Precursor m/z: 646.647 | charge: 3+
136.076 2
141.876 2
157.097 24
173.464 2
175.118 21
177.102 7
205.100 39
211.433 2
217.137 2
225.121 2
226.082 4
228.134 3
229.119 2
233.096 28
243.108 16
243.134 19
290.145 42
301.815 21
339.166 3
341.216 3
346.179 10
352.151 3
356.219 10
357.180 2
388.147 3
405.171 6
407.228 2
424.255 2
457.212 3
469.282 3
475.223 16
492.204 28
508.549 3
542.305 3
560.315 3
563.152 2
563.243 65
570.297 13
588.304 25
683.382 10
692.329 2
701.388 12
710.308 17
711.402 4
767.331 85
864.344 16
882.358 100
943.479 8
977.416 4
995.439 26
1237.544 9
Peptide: TMLELLNQLDGFASDDR, confident, 99%
Elemental formula: C82H132N22O30S
Calculated monoisotopic mass: 1936.9200 Da
Intensity explained: 85%
Bonds covered: 14 of 16
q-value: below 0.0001
Protein match: 26S proteasome regulatory subunit 6A (SMACR_07333, A0A8S8ZH55)
Organism: Sordaria macrospora
Observed mass: 1936.919 Da
Residues the ladder does not order: T1-M2, N7-Q8
Ions assigned: y8 882.358, y7 767.331, y5 563.243, y2 290.145, a2 205.100, b2 233.096, y4 492.204, y9 995.439, b5 588.304, y1 175.118, int(LE) 243.134, y6 710.308, y8-H2O 864.344, int(NQ) 243.108, b4 475.223, b5-H2O 570.297, b6 701.388, b3 346.179, b6-H2O 683.382, int(LEL) 356.219, y11 1237.544, y3 405.171, int(LN) 228.134, b4-H2O 457.212, int(LLN) 341.216, y3-NH3 388.147, int(LD) 229.119, int(LE-H2O) 225.121

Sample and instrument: Source species: Sordaria macrospora. Sample details: strain: R19027 (wild type); genotype: wild type; genome: PRJNA391581; material: mycelium; time: 7 days; medium: BMM liquid medium; method: trypsin digestion, pH 8. For digestion, trypsin was used.